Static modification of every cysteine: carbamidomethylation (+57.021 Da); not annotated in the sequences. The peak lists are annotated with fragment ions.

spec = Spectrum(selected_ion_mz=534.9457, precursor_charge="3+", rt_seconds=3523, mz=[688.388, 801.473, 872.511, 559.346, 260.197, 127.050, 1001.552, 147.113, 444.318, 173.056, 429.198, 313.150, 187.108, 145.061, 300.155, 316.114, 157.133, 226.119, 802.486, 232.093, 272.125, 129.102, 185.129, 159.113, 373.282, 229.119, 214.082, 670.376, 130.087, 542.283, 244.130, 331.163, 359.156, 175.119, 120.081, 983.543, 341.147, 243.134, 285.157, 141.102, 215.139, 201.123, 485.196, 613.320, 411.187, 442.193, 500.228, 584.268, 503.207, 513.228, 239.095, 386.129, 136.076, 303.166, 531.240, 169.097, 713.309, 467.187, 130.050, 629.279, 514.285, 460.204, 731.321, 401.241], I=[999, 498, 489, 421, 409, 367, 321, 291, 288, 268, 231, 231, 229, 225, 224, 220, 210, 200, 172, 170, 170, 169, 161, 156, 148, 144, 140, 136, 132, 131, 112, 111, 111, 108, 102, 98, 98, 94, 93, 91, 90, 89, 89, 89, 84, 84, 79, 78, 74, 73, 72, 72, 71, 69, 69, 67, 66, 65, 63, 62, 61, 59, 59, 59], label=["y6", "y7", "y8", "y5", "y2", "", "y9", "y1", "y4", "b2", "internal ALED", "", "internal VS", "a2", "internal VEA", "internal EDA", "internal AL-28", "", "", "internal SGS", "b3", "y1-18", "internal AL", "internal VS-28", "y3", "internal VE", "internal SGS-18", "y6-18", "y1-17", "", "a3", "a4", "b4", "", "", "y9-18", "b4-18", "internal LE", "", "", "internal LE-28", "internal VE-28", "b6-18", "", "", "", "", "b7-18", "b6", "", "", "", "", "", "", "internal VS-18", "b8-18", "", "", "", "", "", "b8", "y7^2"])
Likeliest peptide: GDVSGSVEALEDALLK
Chance of being right: 0.99
Modifications: none
Chemical formula: C68H115N17O27
Share of listed intensity explained: 76%
Cleavages seen: 13 of 15
Source protein: Translation initiation factor IF-2 (infB, Q0RDS4)
Protein positions: 826-841
Neutral mass: 1601.815 Da

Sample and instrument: The biological source of the sample is Frankia alni ACN14a. Conditions of this sample: strain: ACN14a. The proteins underwent trypsin digestion. The mass spectrometer was Q Exactive.